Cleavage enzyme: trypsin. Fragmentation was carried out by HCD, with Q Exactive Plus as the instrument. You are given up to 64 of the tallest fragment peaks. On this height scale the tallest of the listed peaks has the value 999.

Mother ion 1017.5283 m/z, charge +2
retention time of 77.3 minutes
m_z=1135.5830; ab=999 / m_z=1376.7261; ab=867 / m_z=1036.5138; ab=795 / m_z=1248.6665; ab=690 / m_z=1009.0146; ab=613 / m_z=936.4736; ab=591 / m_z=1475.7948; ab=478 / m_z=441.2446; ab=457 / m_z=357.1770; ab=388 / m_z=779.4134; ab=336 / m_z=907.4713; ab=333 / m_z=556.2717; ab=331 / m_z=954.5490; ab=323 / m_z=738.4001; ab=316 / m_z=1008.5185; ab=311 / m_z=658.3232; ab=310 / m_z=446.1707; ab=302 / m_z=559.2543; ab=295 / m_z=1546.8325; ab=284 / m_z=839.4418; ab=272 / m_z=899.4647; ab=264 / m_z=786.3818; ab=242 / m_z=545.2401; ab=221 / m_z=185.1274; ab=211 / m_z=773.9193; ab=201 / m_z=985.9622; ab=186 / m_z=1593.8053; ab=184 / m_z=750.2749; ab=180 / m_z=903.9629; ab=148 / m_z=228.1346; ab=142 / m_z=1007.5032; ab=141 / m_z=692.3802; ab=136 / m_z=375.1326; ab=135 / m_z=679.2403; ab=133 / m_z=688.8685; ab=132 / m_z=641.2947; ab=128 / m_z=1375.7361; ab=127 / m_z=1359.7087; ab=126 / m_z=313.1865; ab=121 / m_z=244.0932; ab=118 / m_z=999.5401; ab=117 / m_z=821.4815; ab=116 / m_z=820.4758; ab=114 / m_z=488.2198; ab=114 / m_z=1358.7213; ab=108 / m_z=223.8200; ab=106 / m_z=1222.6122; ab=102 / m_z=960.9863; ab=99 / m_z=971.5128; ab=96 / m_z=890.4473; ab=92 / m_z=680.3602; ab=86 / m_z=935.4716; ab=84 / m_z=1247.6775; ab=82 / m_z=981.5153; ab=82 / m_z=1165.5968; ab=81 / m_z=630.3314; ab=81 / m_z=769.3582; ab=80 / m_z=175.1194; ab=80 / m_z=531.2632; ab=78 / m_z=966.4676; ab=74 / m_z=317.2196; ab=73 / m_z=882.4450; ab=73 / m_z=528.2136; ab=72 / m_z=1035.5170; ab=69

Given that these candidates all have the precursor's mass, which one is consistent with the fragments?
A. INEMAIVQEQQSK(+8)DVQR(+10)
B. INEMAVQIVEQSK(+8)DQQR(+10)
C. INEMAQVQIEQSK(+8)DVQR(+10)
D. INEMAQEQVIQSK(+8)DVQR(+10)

INEMAVQIVEQSK(+8)DQQR(+10), listed as B.

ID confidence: 0.99
Peak assignments: 185.13 = y1+, 313.19 = y2+, 441.24 = y3+, 556.27 = y4+, 692.38 = y5+, 779.41 = y6+, 907.47 = y7+, 1036.51 = y8+, 1135.58 = y9+, 1248.67 = y10+, 1376.73 = y11+, 688.87 = y11++, 1475.79 = y12+, 738.40 = y12++, 1546.83 = y13+, 773.92 = y13++, 839.44 = y14++, 903.96 = y15++, 960.99 = y16++, 228.13 = b2+, 357.18 = b3+, 488.22 = b4+, 559.25 = b5+, 658.32 = b6+, 786.38 = b7+, 899.46 = b8+, 1593.81 = b14+, 890.45 = y7-NH3+, 1358.72 = y11-H2O+, 1359.71 = y11-NH3+, 641.29 = b6-NH3+, 769.36 = b7-NH3+, 882.45 = b8-NH3+, 981.52 = b9-NH3+, 531.26 = a5+, 630.33 = a6+, 1008.52 = precursor-H2O++, 1009.01 = precursor-NH3++, 244.09 = NE internal, 375.13 = NEM internal, 446.17 = NEMA internal